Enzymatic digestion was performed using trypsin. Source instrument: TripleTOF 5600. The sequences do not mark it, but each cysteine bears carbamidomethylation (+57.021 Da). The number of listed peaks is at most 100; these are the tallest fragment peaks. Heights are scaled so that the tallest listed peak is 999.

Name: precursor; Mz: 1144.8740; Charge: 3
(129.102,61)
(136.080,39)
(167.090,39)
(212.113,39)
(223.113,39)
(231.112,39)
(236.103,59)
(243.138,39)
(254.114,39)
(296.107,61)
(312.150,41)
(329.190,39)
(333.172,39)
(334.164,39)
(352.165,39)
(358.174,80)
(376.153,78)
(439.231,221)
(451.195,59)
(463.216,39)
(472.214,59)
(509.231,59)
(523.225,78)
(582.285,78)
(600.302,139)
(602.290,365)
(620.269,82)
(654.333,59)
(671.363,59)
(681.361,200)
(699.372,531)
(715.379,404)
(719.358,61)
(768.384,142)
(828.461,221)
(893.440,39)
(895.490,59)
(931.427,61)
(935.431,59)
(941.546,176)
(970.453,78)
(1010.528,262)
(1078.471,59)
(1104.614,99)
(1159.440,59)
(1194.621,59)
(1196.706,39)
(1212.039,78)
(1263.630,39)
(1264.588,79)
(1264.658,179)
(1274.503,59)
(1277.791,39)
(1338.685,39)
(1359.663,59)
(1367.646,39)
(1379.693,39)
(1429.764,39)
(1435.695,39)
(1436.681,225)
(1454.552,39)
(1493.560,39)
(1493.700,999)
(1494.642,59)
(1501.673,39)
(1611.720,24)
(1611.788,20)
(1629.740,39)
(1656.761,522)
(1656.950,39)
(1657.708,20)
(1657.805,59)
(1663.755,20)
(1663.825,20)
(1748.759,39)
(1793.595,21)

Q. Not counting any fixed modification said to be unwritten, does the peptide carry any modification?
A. No reportable modification.

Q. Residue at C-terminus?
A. Residue: arginine (R).

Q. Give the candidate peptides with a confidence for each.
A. {"LEGGDKVPVDPSSYGQFYGGDCYLILYTYR": "99%"}

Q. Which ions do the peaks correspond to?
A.
1493.70  y12
699.37  b7
1656.76  y13
715.38  y5
602.29  y4
1010.53  b10
1436.68  y11
439.23  y3
828.46  y6
681.36  b7-H2O
1264.66  y9
941.55  y7
600.30  b6
1104.61  y8
620.27  internal PSSYGQ
358.17  internal GGDK
1264.59  b13-NH3
582.29  b6-H2O
970.45  b18^2
1212.04  y20^2
895.49  b9
1194.62  b12
243.14  b2
1263.63  b13-H2O
1367.65  y23^2
1379.69  y10
1629.74  b29^2
1611.79  b16-H2O

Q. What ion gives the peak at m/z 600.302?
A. The signal at m/z 600.302 corresponds to b6, namely the first 6 residues (LEGGDK), charge 1+.

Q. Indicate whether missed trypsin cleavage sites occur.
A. 1 in total, after K6.

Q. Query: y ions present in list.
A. y3, y4, y5, y6, y7, y8, y9, y10, y11, y12, y13, y20 and y23.